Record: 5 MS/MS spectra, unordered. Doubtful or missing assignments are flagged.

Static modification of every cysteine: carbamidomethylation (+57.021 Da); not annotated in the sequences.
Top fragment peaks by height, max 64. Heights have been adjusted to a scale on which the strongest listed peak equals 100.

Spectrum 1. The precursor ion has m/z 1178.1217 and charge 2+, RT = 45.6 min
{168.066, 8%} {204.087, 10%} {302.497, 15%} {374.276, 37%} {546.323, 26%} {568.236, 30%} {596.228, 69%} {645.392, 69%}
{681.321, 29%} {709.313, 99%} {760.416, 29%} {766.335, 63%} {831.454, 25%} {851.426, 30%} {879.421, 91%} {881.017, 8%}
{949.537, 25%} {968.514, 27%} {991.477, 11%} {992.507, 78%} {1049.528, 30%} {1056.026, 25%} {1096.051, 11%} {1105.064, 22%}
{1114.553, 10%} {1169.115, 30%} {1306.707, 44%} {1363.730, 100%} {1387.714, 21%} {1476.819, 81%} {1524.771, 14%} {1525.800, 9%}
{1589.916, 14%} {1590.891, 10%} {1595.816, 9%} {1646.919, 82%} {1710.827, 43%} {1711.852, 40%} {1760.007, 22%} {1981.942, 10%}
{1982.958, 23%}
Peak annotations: 374.276: y3+; 546.323: y5+; 568.236: a5+; 596.228: b5+; 645.392: y6+; 681.321: a6+; 709.313: b6+; 760.416: y7+; 766.335: b7+; 831.454: y8+; 851.426: a8+; 879.421: b8+; 968.514: y9+; 991.477: b19++; 992.507: b9+; 1049.528: b10+; 1096.051: b21-H2O++; 1105.064: b21++; 1169.115: prec-H2O++; 1306.707: y12+; 1363.730: y13+; 1387.714: b13+; 1476.819: y14+; 1524.771: b14+; 1589.916: y15+; 1595.816: b15+; 1646.919: y16+; 1710.827: b16+; 1760.007: y17+; 1981.942: b19+; 1982.958: b19+ isotope
ID: AEEEHLGILGPQLHADVGDKVK (confidence 99%)
Calculated mass: 2354.2230 Da
Protein's organism: Homo sapiens

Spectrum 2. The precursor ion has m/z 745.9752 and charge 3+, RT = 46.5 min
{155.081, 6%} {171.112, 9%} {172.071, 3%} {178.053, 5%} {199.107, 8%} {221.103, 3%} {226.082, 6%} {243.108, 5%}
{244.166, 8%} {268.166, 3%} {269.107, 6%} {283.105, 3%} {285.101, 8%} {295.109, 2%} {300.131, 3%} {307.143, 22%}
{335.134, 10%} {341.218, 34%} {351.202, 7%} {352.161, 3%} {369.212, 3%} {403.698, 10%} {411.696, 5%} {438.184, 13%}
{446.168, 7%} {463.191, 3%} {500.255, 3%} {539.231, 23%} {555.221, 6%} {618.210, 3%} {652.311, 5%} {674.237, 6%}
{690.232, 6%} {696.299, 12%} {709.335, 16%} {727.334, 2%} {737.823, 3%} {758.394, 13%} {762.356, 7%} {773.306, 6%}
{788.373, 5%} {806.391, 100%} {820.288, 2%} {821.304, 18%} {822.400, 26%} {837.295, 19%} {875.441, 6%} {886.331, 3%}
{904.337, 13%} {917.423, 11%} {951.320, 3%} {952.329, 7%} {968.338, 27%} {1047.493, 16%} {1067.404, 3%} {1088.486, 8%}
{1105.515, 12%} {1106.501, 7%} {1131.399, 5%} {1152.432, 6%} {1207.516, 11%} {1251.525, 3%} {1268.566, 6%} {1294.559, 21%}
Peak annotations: 155.081: int. PG; 171.112: int. GL; 172.071: int. NG; 221.103: b2-CH4SO+; 243.108: int. NQ; 268.166: int. PGL; 285.101: b2+; 295.109: int. MY; 300.131: int. GNQ; 307.143: y2+; 335.134: int. YGN; 369.212: int. PGLT; 403.698: y7++; 438.184: y3+; 463.191: int. YGNQ; 500.255: int. PGLTM; 539.231: y4+; 652.311: y5+; 690.232: b6+; 709.335: y6+; 773.306: b7-CH4SO+; 788.373: y7-H2O+; 806.391: y7+; 820.288: b7-NH3+; 837.295: b7+; 904.337: b8-CH4SO+; 917.423: y8-NH3+; 951.320: b8-NH3+; 968.338: b8+; 1067.404: b9-CH4SO+; 1088.486: y10-NH3+; 1105.515: y10+; 1131.399: b9+; 1268.566: y11+
ID: M[+15.9949]HSM[+15.9949]NGFMYGNQPGLTMCK (confidence 55%) / MHSM[+15.9949]NGFM[+15.9949]YGNQPGLTMCK (confidence 30%) / M[+15.9949]HSMNGFM[+15.9949]YGNQPGLTMCK (confidence 10%)
Protein's organism: Homo sapiens

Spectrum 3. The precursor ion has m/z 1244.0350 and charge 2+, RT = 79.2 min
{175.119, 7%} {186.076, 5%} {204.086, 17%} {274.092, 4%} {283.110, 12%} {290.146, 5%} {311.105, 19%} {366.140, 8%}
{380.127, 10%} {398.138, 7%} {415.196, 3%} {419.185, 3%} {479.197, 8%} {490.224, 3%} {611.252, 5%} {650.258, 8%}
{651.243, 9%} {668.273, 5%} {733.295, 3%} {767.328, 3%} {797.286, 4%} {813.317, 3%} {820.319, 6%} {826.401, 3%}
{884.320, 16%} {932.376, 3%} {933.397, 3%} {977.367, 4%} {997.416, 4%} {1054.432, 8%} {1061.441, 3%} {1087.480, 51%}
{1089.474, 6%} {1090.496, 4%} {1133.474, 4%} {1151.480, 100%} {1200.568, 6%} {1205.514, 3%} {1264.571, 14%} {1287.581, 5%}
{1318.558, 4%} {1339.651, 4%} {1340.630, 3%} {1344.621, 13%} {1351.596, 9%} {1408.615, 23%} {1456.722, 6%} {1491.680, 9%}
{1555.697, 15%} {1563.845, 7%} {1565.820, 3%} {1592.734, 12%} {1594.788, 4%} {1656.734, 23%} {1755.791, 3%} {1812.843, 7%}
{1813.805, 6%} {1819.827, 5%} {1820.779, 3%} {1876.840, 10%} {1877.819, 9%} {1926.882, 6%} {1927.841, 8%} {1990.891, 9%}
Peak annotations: 175.119: y1+; 283.110: a2+; 290.146: y2+; 311.105: b2+; 380.127: b3-H2O+; 398.138: b3+; 419.185: y3+; 479.197: b4-H2O+; 490.224: y4+; 611.252: b5+; 650.258: y5+; 651.243: b6-NH3+; 668.273: b6+; 733.295: y6-CH4SO+; 797.286: y6+; 813.317: b7-H2O+; 820.319: y7-CH4SO+; 884.320: y7+; 932.376: b8+; 997.416: y8+; 1054.432: y9+; 1061.441: b9-H2O+; 1087.480: y10-CH4SO+; 1133.474: y10-H2O+; 1151.480: y10+; 1200.568: y11-CH4SO+; 1205.514: b11-H2O+; 1264.571: y11+; 1318.558: b12-H2O+; 1344.621: y13-CH4SO+; 1351.596: y12+; 1408.615: y13+; 1491.680: y14-CH4SO+; 1555.697: y14+; 1592.734: y15-CH4SO+; 1656.734: y15+; 1755.791: y16-CH4SO+; 1819.827: y16+; 1820.779: b17-NH3+; 1876.840: y17+; 1990.891: y18+
ID: M[+15.9949]YSVNGYTFGSLPGLSM[+15.9949]CAEDR (confidence 99%)
Calculated mass: 2486.0552 Da
Protein's organism: Homo sapiens

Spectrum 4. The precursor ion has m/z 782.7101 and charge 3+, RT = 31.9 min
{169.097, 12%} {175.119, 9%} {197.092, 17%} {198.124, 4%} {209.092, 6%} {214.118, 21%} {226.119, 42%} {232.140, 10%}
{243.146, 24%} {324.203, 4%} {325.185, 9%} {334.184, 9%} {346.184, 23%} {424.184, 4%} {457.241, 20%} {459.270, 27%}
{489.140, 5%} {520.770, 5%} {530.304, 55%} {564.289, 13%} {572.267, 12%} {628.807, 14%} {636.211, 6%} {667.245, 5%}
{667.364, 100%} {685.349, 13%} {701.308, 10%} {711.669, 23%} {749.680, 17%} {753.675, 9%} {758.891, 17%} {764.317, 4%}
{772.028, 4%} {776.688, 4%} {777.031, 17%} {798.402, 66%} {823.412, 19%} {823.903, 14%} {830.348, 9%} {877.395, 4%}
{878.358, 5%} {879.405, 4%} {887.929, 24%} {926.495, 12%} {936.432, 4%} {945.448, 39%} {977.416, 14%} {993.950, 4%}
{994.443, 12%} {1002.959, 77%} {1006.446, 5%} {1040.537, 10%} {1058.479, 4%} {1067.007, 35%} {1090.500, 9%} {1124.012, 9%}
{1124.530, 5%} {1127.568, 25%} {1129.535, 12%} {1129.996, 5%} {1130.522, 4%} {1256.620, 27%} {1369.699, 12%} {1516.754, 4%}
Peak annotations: 175.119: y1+; 197.092: b2-NH3+; 214.118: b2+; 232.140: y2+; 243.146: int. NK; 324.203: b3-H2O+; 325.185: b3-NH3+; 334.184: y6++; 346.184: y3+; 457.241: b4+; 459.270: y4+; 520.770: y9++; 530.304: y5+; 564.289: y10++; 572.267: b5+; 628.807: y11++; 667.364: y6+; 685.349: y12++; 701.308: b6+; 711.669: y18+++; 749.680: y19+++; 758.891: y13++; 777.031: prec-NH3+++; 798.402: y7+; 823.412: y14++; 830.348: b7+; 879.405: y15-NH3++; 887.929: y15++; 926.495: y8+; 936.432: y16-H2O++; 945.448: y16++; 977.416: b8+; 993.950: y17-H2O++; 994.443: y17-NH3++; 1002.959: y17++; 1040.537: y9+; 1058.479: y18-NH3++; 1067.007: y18++; 1090.500: b9+; 1124.012: y19++; 1127.568: y10+; 1256.620: y11+; 1369.699: y12+; 1516.754: y13+
ID: VNKDDEEFIESNKMHAINGR (confidence 99%)
Calculated mass: 2345.1070 Da
Protein's organism: Homo sapiens

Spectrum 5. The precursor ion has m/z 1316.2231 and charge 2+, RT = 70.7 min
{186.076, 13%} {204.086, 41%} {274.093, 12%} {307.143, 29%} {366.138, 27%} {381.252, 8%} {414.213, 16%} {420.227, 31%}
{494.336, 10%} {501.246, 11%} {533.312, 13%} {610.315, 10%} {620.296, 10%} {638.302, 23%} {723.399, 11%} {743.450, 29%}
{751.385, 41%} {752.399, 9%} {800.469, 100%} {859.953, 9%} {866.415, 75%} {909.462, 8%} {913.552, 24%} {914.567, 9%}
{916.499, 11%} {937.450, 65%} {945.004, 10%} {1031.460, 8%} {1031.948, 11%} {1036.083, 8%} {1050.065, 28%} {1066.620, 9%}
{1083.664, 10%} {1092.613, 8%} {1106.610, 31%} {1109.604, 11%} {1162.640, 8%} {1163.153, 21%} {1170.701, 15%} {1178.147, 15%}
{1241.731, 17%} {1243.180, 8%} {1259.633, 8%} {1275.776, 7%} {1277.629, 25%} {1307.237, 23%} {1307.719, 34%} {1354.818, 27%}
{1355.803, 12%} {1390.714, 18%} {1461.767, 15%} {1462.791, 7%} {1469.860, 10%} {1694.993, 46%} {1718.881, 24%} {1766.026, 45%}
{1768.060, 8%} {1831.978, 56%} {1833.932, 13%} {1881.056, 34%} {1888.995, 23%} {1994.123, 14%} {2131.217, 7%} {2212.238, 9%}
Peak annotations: 307.143: y2+; 381.252: int. LIGP; 414.213: b3+; 420.227: y3+; 501.246: b4+; 533.312: y4+; 620.296: b5-H2O+; 638.302: b5+; 723.399: a6+; 743.450: y6+; 751.385: b6+; 800.469: y7+; 859.953: b16++; 866.415: b7+; 909.462: a8+; 913.552: y8+; 916.499: b17++; 937.450: b8+; 945.004: b18++; 1050.065: b20++; 1066.620: y10-NH3+; 1083.664: y10+; 1106.610: b21++; 1109.604: y21++; 1163.153: b22++; 1170.701: y11+; 1178.147: y22++; 1241.731: y12+; 1243.180: b23++; 1259.633: b11-H2O+; 1277.629: b11+; 1307.237: prec-H2O++; 1307.719: prec-NH3++; 1354.818: y13+; 1390.714: b12+; 1461.767: b13+; 1469.860: y14+; 1694.993: y16+; 1718.881: b16+; 1766.026: y17+; 1831.978: b17+; 1881.056: y18+; 1888.995: b18+; 1994.123: y19+; 2131.217: y20+; 2212.238: b21+
ID: IYHSHIDAPKDIASGLIGPLIICK (confidence 99%)
Calculated mass: 2630.4254 Da
Protein's organism: Homo sapiens

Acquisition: Organism of origin: Homo sapiens. Peptides were generated by digestion with trypsin. Tandem mass spectra were obtained on Q Exactive HF.